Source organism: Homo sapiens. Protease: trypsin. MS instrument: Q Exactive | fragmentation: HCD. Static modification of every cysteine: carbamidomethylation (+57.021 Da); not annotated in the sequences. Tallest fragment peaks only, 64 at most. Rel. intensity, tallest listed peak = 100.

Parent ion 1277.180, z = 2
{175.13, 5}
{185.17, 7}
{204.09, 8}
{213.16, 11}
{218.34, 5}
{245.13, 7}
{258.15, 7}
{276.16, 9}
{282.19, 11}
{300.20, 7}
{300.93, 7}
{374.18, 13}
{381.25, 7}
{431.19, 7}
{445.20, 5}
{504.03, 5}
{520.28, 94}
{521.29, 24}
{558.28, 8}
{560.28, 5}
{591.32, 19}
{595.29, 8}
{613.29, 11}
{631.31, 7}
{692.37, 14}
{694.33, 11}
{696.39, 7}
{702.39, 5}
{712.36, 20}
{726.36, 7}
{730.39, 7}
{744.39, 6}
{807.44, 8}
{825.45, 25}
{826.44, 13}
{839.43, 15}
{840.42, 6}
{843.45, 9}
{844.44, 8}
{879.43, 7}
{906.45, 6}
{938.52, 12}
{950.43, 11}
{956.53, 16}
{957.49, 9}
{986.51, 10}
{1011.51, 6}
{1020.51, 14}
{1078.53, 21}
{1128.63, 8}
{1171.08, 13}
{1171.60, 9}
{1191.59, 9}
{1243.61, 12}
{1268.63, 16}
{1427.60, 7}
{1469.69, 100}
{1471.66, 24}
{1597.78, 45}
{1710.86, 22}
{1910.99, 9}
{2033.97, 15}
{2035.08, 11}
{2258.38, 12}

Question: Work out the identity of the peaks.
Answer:
276.16  y(2)
520.28  y(4)
591.32  y(5)
692.37  y(6)
839.43  y(7)
986.51  y(8)
1243.61  y(10)
1469.69  y(12)
1597.78  y(13)
1710.86  y(14)
1910.99  y(16)
1020.51  y(17)(2+)
1171.08  y(20)(2+)
213.16  b(2)
300.20  b(3)
843.45  b(8)
956.53  b(9)
258.15  y(2)-18
726.36  y(12)-18(2+)
1011.51  y(17)-18(2+)
282.19  b(3)-18
381.25  b(4)-18
712.36  b(7)-18
825.45  b(8)-18
938.52  b(9)-18
185.17  a(2)
1268.63  precursor-17(2+)
245.13  int. PF
374.18  int. PFE
445.20  int. DESI

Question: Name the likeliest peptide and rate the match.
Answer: VLSVDESIIKPEQEFFTAPFEK, probability 99%

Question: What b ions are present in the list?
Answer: b2, b3, b8 and b9.

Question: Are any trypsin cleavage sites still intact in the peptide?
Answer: Missed cleavages: none.

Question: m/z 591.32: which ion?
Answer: The annotation at m/z 591.32 is y(5), which stands for the last 5 residues (APFEK), charge 1+.

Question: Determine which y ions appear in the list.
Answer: y2, y4, y5, y6, y7, y8, y10, y12, y13, y14, y16, y17 and y20.